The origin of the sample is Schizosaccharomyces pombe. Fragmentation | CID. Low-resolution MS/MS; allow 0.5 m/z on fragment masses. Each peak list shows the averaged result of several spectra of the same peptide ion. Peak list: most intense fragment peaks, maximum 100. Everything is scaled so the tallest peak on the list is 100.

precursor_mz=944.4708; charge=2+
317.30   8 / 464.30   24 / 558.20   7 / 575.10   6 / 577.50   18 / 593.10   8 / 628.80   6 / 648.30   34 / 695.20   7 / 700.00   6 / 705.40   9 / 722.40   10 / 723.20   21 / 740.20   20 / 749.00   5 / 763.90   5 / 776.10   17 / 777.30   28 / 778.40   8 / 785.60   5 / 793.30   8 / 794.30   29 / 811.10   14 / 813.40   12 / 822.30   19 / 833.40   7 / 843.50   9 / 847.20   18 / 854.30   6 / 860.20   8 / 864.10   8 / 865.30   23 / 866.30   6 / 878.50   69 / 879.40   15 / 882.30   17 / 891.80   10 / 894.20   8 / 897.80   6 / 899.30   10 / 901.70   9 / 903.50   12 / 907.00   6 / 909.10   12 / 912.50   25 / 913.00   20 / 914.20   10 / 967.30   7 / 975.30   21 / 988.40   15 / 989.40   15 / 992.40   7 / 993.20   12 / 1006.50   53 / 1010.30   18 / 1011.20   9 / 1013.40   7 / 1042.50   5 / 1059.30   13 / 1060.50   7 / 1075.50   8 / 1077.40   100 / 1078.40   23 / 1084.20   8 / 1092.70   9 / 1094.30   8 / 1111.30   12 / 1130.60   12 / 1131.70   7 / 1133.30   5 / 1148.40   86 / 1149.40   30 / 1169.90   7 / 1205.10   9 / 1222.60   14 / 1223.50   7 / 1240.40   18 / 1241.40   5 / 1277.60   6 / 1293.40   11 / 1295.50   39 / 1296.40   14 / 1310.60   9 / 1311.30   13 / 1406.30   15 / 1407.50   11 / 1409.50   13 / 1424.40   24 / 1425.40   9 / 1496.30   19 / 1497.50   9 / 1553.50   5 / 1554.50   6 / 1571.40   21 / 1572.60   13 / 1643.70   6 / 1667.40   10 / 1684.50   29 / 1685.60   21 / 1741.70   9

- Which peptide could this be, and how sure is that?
  MLFSNFAAQTEALM[+15.9949]LGK
Match probability: 0.99
Other candidates: -

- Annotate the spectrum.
  y10 1077.40, y11 1148.40, y8 878.50, y9 1006.50, y12 1295.50, y6 648.30, y11 isotope 1149.40, b7-NH3 794.30, b15 1684.50, y7 777.30, y4 464.30, b13 1424.40, y10 isotope 1078.40, b8-NH3 865.30, b14 1571.40, b6-NH3 723.20, b15 isotope 1685.60, b6 740.20, y15^2+ 822.30, b9 1010.30, b11 1240.40, b8 882.30, y8 isotope 879.40, y9-H2O 988.40, b7 811.10, y12 isotope 1296.40, b12 1311.30, y13 1409.50, y10-H2O 1059.30, b14 isotope 1572.60, b9-NH3 993.20, b10 1111.30, b12-H2O 1293.40, y13^2+ 705.40, b9 isotope 1011.20, b16 1741.70, b13 isotope 1425.40, y3 317.30, b7-H2O 793.30, y8-H2O 860.20, b5 593.10, b10-NH3 1094.30, y7 isotope 778.40, b9-H2O 992.40, b14-NH3 1554.50, b8-NH3 isotope 866.30, a8 854.30, b5-H2O 575.10, y15 1643.70, y12-H2O 1277.60, b11 isotope 1241.40, b14-H2O 1553.50, y14^2+ 749.00

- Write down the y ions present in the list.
  y3, y4, y6, y7, y8, y9, y10, y11, y12, y13, y14 and y15.

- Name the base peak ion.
  The peak at m/z 1077.40 belongs to y10, i.e. the last 10 residues (AQTEALMLGK), charge 1+.

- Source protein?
  Glucose-6-phosphate isomerase (pgi1, P78917), residues 429 to 445.